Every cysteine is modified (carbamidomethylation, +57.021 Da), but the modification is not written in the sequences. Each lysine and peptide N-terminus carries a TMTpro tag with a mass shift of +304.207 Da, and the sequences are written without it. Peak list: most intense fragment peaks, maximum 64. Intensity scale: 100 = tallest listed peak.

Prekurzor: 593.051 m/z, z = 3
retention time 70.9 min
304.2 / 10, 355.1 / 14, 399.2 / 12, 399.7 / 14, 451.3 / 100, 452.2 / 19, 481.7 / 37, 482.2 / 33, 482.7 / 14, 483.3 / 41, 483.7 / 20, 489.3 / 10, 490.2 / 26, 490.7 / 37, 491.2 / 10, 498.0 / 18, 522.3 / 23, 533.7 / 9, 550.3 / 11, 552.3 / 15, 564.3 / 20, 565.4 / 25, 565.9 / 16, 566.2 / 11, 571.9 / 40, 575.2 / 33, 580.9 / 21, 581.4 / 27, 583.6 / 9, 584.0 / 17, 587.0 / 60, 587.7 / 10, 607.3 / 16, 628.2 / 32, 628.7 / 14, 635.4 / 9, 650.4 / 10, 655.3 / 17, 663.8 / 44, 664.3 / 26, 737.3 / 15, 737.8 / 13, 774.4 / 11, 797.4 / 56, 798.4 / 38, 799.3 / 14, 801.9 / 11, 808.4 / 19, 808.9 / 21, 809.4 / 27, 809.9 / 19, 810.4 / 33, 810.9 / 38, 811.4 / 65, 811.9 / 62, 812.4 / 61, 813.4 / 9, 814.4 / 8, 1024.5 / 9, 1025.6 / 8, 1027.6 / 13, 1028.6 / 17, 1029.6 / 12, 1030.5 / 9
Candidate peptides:
- EIKSFLK (fairly confident)
Modified residues: only the fixed ones
Calculated mass: 1776.1331 Da
Explained intensity: 19%
Protein's organism: Homo sapiens
Residues the ladder does not order: E1-K3, S4-F5
Annotation:
304.2 / 10 (unknown), 355.1 / 14 (unknown), 399.2 / 12 (unknown), 399.7 / 14 (y4^2+), 451.3 / 100 (y1), 452.2 / 19 (y1 M+1), 481.7 / 37 (unknown), 482.2 / 33 (unknown), 482.7 / 14 (unknown), 483.3 / 41 (unknown), 483.7 / 20 (unknown), 489.3 / 10 (unknown), 490.2 / 26 (unknown), 490.7 / 37 (b3^2+), 491.2 / 10 (unknown), 498.0 / 18 (unknown), 522.3 / 23 (unknown), 533.7 / 9 (unknown), 550.3 / 11 (unknown), 552.3 / 15 (unknown), 564.3 / 20 (y2), 565.4 / 25 (unknown), 565.9 / 16 (unknown), 566.2 / 11 (unknown), 571.9 / 40 (unknown), 575.2 / 33 (unknown), 580.9 / 21 (unknown), 581.4 / 27 (unknown), 583.6 / 9 (unknown), 584.0 / 17 (unknown), 587.0 / 60 (precursor-H2O^3+), 587.7 / 10 (unknown), 607.3 / 16 (unknown), 628.2 / 32 (unknown), 628.7 / 14 (unknown), 635.4 / 9 (unknown), 650.4 / 10 (unknown), 655.3 / 17 (unknown), 663.8 / 44 (b6^2+), 664.3 / 26 (unknown), 737.3 / 15 (unknown), 737.8 / 13 (unknown), 774.4 / 11 (unknown), 797.4 / 56 (unknown), 798.4 / 38 (unknown), 799.3 / 14 (unknown), 801.9 / 11 (unknown), 808.4 / 19 (unknown), 808.9 / 21 (unknown), 809.4 / 27 (unknown), 809.9 / 19 (unknown), 810.4 / 33 (unknown), 810.9 / 38 (unknown), 811.4 / 65 (unknown), 811.9 / 62 (unknown), 812.4 / 61 (unknown), 813.4 / 9 (unknown), 814.4 / 8 (unknown), 1024.5 / 9 (unknown), 1025.6 / 8 (unknown), 1027.6 / 13 (unknown), 1028.6 / 17 (unknown), 1029.6 / 12 (unknown), 1030.5 / 9 (unknown)

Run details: Derived from Homo sapiens. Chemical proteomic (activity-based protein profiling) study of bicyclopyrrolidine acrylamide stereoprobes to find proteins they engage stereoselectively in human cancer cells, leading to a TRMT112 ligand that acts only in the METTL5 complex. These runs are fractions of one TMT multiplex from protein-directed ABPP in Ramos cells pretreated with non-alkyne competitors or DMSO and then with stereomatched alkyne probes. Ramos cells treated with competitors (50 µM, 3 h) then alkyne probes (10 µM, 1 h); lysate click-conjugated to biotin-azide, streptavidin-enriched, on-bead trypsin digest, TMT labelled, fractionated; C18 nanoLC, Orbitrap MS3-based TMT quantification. Sample details: strain: Ramos; material: cells; extract: streptavidin enrichment of probe-labelled proteins (protein-directed ABPP); method: TMT multiplex, MS3, Orbitrap; multiplexed conditions: DMSO or competitors FWG-1A, FWG-1B, FWG-2A, FWG-2B (50 µM, 3 h) followed by alkyne probes FWG-3A, FWG-3B, FWG-4A, FWG-4B (10 µM, 1 h); fraction: 10. The digesting enzyme was trypsin. Ion dissociation was performed by CID. Fragment m/z values are accurate only to about 0.5.